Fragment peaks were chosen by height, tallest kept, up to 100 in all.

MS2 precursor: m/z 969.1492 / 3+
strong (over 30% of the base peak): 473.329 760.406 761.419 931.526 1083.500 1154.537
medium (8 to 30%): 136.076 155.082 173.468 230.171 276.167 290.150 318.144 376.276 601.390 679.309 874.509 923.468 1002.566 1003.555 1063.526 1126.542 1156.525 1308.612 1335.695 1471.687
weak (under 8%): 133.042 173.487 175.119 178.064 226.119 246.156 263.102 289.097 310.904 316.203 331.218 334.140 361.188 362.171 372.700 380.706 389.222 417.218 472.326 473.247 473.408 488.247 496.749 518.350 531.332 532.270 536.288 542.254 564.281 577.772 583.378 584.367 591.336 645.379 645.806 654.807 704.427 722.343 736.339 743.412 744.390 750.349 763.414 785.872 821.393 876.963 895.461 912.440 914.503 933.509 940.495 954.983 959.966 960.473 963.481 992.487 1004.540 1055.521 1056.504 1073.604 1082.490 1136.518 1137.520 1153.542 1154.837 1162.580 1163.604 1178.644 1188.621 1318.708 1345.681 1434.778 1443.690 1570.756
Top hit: (tmt)-TSLNN(deam)YC(cam)APGYVFDAAGIC(cam)QPK(tmt)
Match confidence: 0.98
Modified residues: a TMT 6/10/11-plex tag on the N-terminus, deamidation on N5, carbamidomethylation on C7, carbamidomethylation on C19 and a TMT 6/10/11-plex tag on K22; Elemental formula: C123[13C]8H199N29[15N]2O39S2; Theoretical neutral mass: 2904.4192 Da; Explained intensity: 73%; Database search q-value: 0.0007; Neutral mass: 2904.426 Da; Residues whose order the peaks leave open: S2-L3, P9-G10
Annotated peaks:
- y1, 376.276
- y2, 473.329
- y3, 601.390
- y4, 761.419
- y5, 874.509
- y6, 931.526
- y7, 1002.566
- y8, 1073.604
- y9, 1188.621
- y10, 1335.695
- y11, 1434.778
- b1, 331.218
- b3, 531.332
- b4, 645.379
- b5, 760.406
- b6, 923.468
- b7, 1083.500
- b8, 1154.537
- b10, 1308.612
- b11, 1471.687
- b12, 1570.756
- y3-H2O, 583.378
- y3-NH3, 584.367
- y4-H2O, 743.412
- y4-NH3, 744.390
- y4-NH3(2+), 372.700
- y6-NH3, 914.503
- b8-H2O, 1136.518
- b8-NH3, 1137.520
- a8, 1126.542
- precursor-NH3(3+), 963.481
- internal-PG, 155.082
- internal-QP, 226.119
- internal-FD, 263.102
- internal-C(cam)Q, 289.097
- internal-PGY, 318.144
- internal-FDA, 334.140
- internal-VFD, 362.171
- internal-PGYVF, 564.281
- internal-PGYVFD, 679.309
- immonium C(cam), 133.042
- immonium Y, 136.076
- whole tag, 230.171

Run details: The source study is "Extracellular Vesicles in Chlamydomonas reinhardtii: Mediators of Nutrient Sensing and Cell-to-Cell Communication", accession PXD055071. The sample under study is from Chlamydomonas reinhardtii. Recorded for this sample: material: extracellular vesicles from culture medium. Proteolysis: trypsin. Data were collected with HCD fragmentation on Orbitrap Fusion.